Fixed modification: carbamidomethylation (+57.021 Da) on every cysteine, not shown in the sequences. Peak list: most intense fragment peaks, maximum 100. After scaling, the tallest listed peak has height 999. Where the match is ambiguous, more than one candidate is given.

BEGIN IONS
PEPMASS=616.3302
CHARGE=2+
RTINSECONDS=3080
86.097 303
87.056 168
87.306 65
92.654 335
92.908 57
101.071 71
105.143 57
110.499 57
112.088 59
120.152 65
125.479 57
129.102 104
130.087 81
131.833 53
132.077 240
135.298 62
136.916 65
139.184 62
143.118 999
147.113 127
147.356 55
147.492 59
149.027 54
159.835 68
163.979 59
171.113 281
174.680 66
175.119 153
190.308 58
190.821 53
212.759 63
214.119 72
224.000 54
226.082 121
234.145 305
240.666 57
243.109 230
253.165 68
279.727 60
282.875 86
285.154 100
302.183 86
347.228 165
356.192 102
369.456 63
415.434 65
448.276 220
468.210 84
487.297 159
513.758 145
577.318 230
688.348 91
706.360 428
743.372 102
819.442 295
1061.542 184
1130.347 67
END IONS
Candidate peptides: {"AVNQLEETLSK": 0.50, "AVNQLEETISK": 0.50}
These differ only by I and L, which have the same mass.
Observed mass: 1230.646 Da
Interpreted peaks, assuming the first: imm. L/I at 86.097, imm. N at 87.056, imm. Q at 101.071, y_1-H2O at 129.102, y_1-NH3 at 130.087, a_2 at 143.118, y_1 at 147.113, b_2 at 171.113, VN internal at 214.119, y_2 at 234.145, NQ internal at 243.109, b_3 at 285.154, y_3 at 347.228, NQL internal at 356.192, y_4 at 448.276, y_5 at 577.318, y_6-H2O at 688.348, y_6 at 706.360, y_7 at 819.442, y_9 at 1061.542

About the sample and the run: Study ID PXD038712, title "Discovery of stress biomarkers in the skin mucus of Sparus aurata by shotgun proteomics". This one is from Sparus aurata. Conditions of this sample: material: skin mucus; treatment: hypoxia. Enzyme: trypsin. Acquisition instrument: Q Exactive.